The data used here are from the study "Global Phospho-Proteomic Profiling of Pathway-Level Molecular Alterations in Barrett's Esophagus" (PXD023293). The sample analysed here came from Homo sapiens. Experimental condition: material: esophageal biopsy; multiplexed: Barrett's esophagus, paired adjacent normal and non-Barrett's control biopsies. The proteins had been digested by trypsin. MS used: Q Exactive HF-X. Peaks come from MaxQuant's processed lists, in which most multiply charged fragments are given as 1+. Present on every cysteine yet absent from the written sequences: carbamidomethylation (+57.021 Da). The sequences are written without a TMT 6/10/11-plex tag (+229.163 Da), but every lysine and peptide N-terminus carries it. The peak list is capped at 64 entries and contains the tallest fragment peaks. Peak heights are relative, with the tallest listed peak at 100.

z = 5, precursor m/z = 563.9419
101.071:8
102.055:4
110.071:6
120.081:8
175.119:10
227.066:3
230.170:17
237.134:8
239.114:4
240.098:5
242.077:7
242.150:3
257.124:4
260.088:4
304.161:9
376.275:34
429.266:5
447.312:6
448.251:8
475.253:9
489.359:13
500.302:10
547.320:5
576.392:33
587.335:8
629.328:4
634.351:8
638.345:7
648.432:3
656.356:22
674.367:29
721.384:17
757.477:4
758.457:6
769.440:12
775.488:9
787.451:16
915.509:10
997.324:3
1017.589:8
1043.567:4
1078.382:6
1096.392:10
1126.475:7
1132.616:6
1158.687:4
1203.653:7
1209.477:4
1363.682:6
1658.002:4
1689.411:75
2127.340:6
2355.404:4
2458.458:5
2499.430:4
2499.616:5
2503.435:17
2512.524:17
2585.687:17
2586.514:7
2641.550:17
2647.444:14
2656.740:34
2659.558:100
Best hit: GAGSGELKVTVKGPKGEER 60%
Neutral mass: 2814.673 Da
Matched peaks:
101.071:8 n/a
102.055:4 Imm-E
110.071:6 n/a
120.081:8 n/a
175.119:10 y1
227.066:3 n/a
230.170:17 whole tag
237.134:8 n/a
239.114:4 n/a
240.098:5 n/a
242.077:7 n/a
242.150:3 n/a
257.124:4 n/a
260.088:4 n/a
304.161:9 y2
376.275:34 n/a
429.266:5 n/a
447.312:6 n/a
448.251:8 n/a
475.253:9 n/a
489.359:13 n/a
500.302:10 n/a
547.320:5 n/a
576.392:33 n/a
587.335:8 n/a
629.328:4 n/a
634.351:8 n/a
638.345:7 n/a
648.432:3 n/a
656.356:22 n/a
674.367:29 n/a
721.384:17 n/a
757.477:4 n/a
758.457:6 n/a
769.440:12 n/a
775.488:9 n/a
787.451:16 n/a
915.509:10 n/a
997.324:3 n/a
1017.589:8 n/a
1043.567:4 n/a
1078.382:6 n/a
1096.392:10 n/a
1126.475:7 n/a
1132.616:6 n/a
1158.687:4 b8
1203.653:7 n/a
1209.477:4 n/a
1363.682:6 n/a
1658.002:4 y11
1689.411:75 n/a
2127.340:6 n/a
2355.404:4 n/a
2458.458:5 y17
2499.430:4 n/a
2499.616:5 n/a
2503.435:17 n/a
2512.524:17 b17
2585.687:17 n/a
2586.514:7 n/a
2641.550:17 b18
2647.444:14 n/a
2656.740:34 n/a
2659.558:100 n/a